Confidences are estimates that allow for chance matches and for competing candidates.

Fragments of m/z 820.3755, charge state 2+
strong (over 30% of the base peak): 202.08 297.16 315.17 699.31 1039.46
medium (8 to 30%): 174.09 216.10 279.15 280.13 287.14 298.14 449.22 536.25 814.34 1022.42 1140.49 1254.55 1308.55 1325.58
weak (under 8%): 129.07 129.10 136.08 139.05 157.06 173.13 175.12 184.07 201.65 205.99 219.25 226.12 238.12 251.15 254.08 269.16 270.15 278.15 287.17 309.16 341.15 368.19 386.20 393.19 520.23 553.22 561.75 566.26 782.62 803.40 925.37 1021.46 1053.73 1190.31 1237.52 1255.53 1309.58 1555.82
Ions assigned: 129.10 is y1-18, 136.08 is Imm-Y, 174.09 is a2, 184.07 is b2-18, 202.08 is b2, 216.10 is int NT, 226.12 is int PQ, 278.15 is y2, 287.14 is int ANT, 287.17 is a3, 297.16 is b3-18, 298.14 is b3-17, 315.17 is b3, 341.15 is int PQD, 368.19 is b4-18, 386.20 is b4, 449.22 is y4, 520.23 is y9^2+, 536.25 is y5, 561.75 is y10-18^2+, 699.31 is y6, 814.34 is y7, 925.37 is y8-17, 1021.46 is y9-18, 1022.42 is y9-17, 1039.46 is y9, 1140.49 is y10, 1237.52 is y11-17, 1254.55 is y11, 1308.55 is y12-17, 1325.58 is y12
Best match: NSIANTPQDYSGNMK
Match confidence: 99%
Mods: none; Monoisotopic mass: 1638.7308 Da; Precursor error: +3.5 ppm; Matched intensity: 80%; Measured neutral mass: 1638.736 Da; Stretches of unproven order: N1-S2, P7-Q8, G12-N13, M14-K15

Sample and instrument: The sample was prepared from Homo sapiens. Fragmentation by HCD.